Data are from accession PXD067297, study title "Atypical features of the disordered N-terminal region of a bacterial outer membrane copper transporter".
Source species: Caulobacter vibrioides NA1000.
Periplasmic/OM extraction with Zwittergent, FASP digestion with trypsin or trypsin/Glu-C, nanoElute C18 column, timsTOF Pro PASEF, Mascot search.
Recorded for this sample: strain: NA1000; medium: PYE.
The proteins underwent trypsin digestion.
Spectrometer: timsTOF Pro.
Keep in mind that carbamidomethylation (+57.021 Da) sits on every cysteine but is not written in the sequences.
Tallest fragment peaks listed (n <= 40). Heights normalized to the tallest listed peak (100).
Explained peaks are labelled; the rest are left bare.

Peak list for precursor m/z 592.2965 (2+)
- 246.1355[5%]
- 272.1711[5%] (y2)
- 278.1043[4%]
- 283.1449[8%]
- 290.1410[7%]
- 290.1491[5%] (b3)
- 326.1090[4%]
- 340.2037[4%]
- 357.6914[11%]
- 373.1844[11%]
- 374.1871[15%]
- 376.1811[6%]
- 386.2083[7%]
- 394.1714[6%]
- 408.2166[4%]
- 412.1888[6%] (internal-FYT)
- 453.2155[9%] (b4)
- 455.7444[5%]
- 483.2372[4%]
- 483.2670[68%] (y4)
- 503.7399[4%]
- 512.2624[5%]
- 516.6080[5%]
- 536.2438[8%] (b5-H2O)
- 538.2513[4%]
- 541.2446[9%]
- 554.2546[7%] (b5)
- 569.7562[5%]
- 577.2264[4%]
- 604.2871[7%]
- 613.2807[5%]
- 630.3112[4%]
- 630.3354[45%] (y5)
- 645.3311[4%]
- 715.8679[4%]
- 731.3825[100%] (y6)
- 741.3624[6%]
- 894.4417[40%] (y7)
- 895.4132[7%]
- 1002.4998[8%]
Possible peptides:
  AAFYTFPNPR (99%)
Modified residues: none
Molecular formula: C57H78N14O14
Theoretical neutral mass: 1182.5822 Da
Error: -3.2 ppm
Explained intensity: 61%
Cleavages seen: 5 of 9
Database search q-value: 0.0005
Source protein: Bifunctional purine biosynthesis protein PurH (purH, Q9ABY4)
Location: 234-243
Neutral mass: 1182.578 Da
Order not shown by the fragments: A1-F3, P7-N8, P9-R10